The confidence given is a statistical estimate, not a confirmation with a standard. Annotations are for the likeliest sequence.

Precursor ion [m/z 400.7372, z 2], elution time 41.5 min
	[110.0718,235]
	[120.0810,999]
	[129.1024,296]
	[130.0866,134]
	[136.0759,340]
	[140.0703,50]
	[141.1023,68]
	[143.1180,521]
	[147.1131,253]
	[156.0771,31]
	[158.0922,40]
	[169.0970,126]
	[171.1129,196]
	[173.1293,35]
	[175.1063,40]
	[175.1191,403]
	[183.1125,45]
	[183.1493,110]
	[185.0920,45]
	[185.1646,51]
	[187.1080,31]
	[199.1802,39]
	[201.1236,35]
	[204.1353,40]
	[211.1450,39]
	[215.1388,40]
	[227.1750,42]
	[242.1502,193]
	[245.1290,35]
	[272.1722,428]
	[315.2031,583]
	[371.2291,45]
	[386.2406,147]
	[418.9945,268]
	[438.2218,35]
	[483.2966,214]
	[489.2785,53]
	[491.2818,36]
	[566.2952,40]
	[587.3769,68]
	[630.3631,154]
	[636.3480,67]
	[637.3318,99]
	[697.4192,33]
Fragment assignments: immonium F 120.0810 | y3 315.2031 | a2 143.1180 | y1-H2O 129.1024 | y1 147.1131 | y5 483.2966 | b2 171.1129 | y5++ 242.1502 | y6 630.3631 | y4 386.2406 | y1-NH3 130.0866 | internal PA 169.0970 | internal PA-CO 141.1023 | b7-H2O 636.3480 | internal FP 245.1290 | y2-NH3 201.1236
Hits: {"AVFPAPAK": "99%"}
Modified residues: none; Formula: C39H61N9O9; Monoisotopic mass: 799.4592 Da; Matched intensity: 59%; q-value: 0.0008; Protein: Small basic intrinsic protein 12 (SIP1-3, K4D291); Location: 226-233

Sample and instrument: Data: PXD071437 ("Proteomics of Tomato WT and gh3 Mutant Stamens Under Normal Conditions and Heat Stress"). The sample material stems from Solanum lycopersicum. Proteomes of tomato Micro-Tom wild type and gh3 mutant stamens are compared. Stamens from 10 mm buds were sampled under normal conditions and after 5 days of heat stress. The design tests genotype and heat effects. Stamens ground, lysed in SDT buffer, FASP tryptic digestion, nano-UPLC coupled to Q Exactive Plus orbitrap mass spectrometer. Conditions of this sample: strain: Micro-Tom; material: stamens from 10 mm floral buds. Enzymatic digestion was performed using trypsin.